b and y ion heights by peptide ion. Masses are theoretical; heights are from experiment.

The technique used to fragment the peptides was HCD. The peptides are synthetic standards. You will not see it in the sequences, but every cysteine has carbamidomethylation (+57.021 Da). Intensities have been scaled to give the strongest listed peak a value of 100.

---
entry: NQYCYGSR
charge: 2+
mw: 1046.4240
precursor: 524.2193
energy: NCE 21
mzs: [175.12, 243.11, 262.15, 319.17, 321.64, 403.17, 406.17, 467.20, 482.24, 566.20, 642.27, 805.33]
intensities: [2, 65, 3, 15, 1, 3, 14, 9, 17, 4, 37, 100]
ann: ["y1", "b2", "y2", "y3", "y5²⁺", "y6²⁺", "b3", "y7²⁺", "y4", "b4", "y5", "y6"]

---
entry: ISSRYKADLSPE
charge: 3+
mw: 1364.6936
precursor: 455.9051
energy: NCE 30
mzs: [148.06, 201.12, 245.11, 332.15, 403.73, 444.26, 461.24, 517.79, 561.30, 607.32, 609.83, 626.81, 735.41, 806.45, 921.48]
intensities: [5, 19, 100, 3, 2, 2, 10, 5, 22, 2, 2, 7, 2, 2, 17]
ann: ["y1", "b2", "y2", "y3", "b7²⁺", "b4", "b8²⁺", "b9²⁺", "b10²⁺", "b5", "b11²⁺", "y11²⁺", "b6", "b7", "b8"]

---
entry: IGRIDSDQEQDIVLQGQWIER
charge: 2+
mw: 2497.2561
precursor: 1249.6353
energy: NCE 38
mzs: [175.12, 304.16, 327.21, 417.25, 440.30, 555.32, 603.32, 629.29, 757.38, 788.40, 885.44, 916.46, 1014.49, 1029.55, 1128.62, 1241.70, 1257.57, 1469.72]
intensities: [48, 6, 26, 6, 6, 80, 6, 12, 100, 21, 4, 17, 14, 21, 13, 56, 42, 4]
ann: ["y1", "y2", "b3", "y3", "b4", "b5", "y4", "b11²⁺", "b7", "y6", "b8", "y7", "b9", "y8", "y9", "y10", "b11", "b13"]

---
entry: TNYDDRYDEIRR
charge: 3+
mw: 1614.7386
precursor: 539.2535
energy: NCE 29
mzs: [175.12, 216.10, 222.66, 287.18, 426.22, 504.27, 561.79, 619.30, 700.83, 721.32, 757.85, 1043.41, 1172.45]
intensities: [29, 39, 83, 100, 6, 36, 32, 23, 70, 16, 25, 49, 24]
ann: ["y1", "b2", "y3²⁺", "y4²⁺", "y6²⁺", "y7²⁺", "y8²⁺", "y9²⁺", "y10²⁺", "b11²⁺", "y11²⁺", "b8", "b9"]

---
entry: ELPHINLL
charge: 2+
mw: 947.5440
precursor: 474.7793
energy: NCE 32
mzs: [132.10, 243.13, 245.19, 590.33, 704.37, 706.42, 817.46]
intensities: [100, 14, 26, 12, 45, 35, 24]
ann: ["y1", "b2", "y2", "b5", "b6", "y6", "b7"]

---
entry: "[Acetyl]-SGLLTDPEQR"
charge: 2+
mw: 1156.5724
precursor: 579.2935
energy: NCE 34
mzs: [175.12, 187.07, 300.16, 303.18, 413.24, 514.29, 529.27, 644.30, 745.35, 858.43]
intensities: [5, 1, 46, 13, 5, 2, 100, 11, 33, 26]
ann: ["y1", "b2", "b3", "y2", "b4", "b5", "y4", "y5", "y6", "y7"]

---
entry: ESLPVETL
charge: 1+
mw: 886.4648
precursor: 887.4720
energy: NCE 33
mzs: [132.10, 217.08, 233.15, 330.17, 362.19, 427.22, 461.26, 526.29, 558.31, 655.33, 671.40, 756.38]
intensities: [13, 7, 8, 12, 15, 56, 3, 5, 100, 3, 9, 1]
ann: ["y1", "b2", "y2", "b3", "y3", "b4", "y4", "b5", "y5", "b6", "y6", "b7"]

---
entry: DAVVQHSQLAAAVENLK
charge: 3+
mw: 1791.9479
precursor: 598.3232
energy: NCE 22
mzs: [147.11, 187.07, 260.20, 286.14, 301.68, 337.20, 372.72, 374.24, 385.21, 408.23, 433.21, 464.78, 489.75, 503.28, 513.27, 525.27, 560.79, 572.32, 596.31, 602.35, 640.85, 645.84, 650.33, 673.39, 704.88, 710.36, 744.43, 754.41, 767.39, 803.95, 815.46, 823.93, 865.42, 928.55, 978.50, 1049.54, 1120.57, 1191.61]
intensities: [3, 45, 3, 42, 3, 5, 13, 5, 9, 12, 20, 7, 60, 26, 1, 67, 44, 1, 20, 46, 12, 4, 2, 56, 23, 1, 75, 100, 2, 56, 34, 1, 19, 8, 11, 6, 2, 1]
ann: ["y1", "b2", "y2", "b3", "y5²⁺", "y6²⁺", "y7²⁺", "y3", "b4", "y8²⁺", "b8²⁺", "y9²⁺", "b9²⁺", "y4", "b5", "b10²⁺", "b11²⁺", "y11²⁺", "b12²⁺", "y5", "y12²⁺", "b13²⁺", "b6", "y6", "y13²⁺", "b14²⁺", "y7", "y14²⁺", "b15²⁺", "y15²⁺", "y8", "b16²⁺", "b8", "y9", "b9", "b10", "b11", "b12"]

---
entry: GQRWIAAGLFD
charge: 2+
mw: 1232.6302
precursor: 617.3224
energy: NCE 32
mzs: [134.04, 186.09, 281.11, 342.19, 394.20, 420.73, 451.22, 477.27, 522.26, 528.27, 593.29, 641.35, 712.39, 783.43, 840.45, 953.53, 1048.56]
intensities: [3, 1, 91, 7, 1, 9, 1, 3, 1, 6, 1, 12, 16, 19, 64, 100, 2]
ann: ["y1", "b2", "y2", "b3", "y3", "b8²⁺", "y4", "b9²⁺", "y5", "b4", "y6", "b5", "b6", "b7", "b8", "b9", "y9"]

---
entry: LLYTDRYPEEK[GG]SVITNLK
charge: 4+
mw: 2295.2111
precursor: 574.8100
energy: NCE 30
mzs: [147.11, 227.18, 260.20, 294.69, 374.24, 475.29, 508.26, 508.81, 570.29, 573.33, 576.29, 588.37, 636.33, 686.38, 687.44, 690.69, 717.38, 728.38, 761.88, 774.47, 845.96, 903.47, 954.00, 1016.61, 1035.53, 1145.65]
intensities: [22, 75, 13, 4, 18, 62, 4, 17, 4, 5, 3, 100, 13, 26, 48, 77, 4, 18, 6, 98, 7, 31, 58, 8, 9, 4]
ann: ["y1", "b2", "y2", "y5²⁺", "y3", "y4", "b11³⁺", "y8²⁺", "b13³⁺", "y9²⁺", "b9²⁺", "y5", "y15³⁺", "y11²⁺", "y6", "y16³⁺", "b17³⁺", "y17³⁺", "b11²⁺", "y7", "y13²⁺", "y14²⁺", "y15²⁺", "y8", "y16²⁺", "y9"]

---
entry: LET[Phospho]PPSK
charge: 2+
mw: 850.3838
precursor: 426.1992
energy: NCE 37
mzs: [147.11, 214.63, 234.14, 243.13, 331.20, 424.15, 428.25, 609.26, 738.31]
intensities: [10, 5, 12, 13, 41, 3, 100, 1, 4]
ann: ["y1", "y4²⁺", "y2", "b2", "y3", "b3", "y4", "y5", "y6"]

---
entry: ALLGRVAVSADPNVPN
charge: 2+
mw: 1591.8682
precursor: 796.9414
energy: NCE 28
mzs: [133.06, 230.11, 329.18, 527.31, 540.28, 575.83, 632.85, 681.44, 682.39, 780.51, 867.54, 938.58, 1053.61, 1264.70, 1363.77]
intensities: [2, 100, 3, 2, 5, 3, 5, 3, 14, 11, 2, 5, 33, 6, 45]
ann: ["y1", "y2", "y3", "b11²⁺", "y5", "b12²⁺", "b13²⁺", "b7", "b14²⁺", "b8", "b9", "b10", "b11", "b13", "b14"]